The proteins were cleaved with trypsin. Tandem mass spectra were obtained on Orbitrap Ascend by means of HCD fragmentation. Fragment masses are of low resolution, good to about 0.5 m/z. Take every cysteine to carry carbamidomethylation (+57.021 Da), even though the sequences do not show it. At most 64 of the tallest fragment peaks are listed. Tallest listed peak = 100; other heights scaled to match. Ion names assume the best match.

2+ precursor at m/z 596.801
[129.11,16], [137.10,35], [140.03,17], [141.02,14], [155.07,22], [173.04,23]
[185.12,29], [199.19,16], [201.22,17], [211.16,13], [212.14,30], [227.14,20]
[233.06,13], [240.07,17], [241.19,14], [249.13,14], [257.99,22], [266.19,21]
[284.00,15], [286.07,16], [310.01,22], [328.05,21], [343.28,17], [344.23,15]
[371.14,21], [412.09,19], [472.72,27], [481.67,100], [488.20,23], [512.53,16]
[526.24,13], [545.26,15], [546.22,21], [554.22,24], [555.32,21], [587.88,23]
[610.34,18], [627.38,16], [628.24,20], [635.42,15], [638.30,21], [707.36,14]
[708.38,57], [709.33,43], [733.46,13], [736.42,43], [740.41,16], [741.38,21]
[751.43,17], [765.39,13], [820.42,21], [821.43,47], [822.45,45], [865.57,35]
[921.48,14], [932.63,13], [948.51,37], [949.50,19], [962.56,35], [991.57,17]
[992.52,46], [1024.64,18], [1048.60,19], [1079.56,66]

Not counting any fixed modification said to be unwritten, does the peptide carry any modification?
Yep: a heavy SILAC label on K10.

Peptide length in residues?
Its length is 10 residues.

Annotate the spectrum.
ion	m/z
y1 +K(+8.01)	155.07
y2 +G	212.14
y4 +YI	488.20
y5 +F	635.42
y6 +T	736.42
y7 +E	865.57
y8 +P	962.56
y8²⁺	481.67
b3 +ETP	328.05
y1-H2O	137.10
b3-H2O	310.01
precursor-H2O²⁺	587.88

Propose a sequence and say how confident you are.
1. ETPETFYIGK(+8.01)	99%

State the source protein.
Transcription elongation factor SPT6 (SUPT6H, Q7KZ85), residues 1156 to 1165.

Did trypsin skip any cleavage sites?
There are none.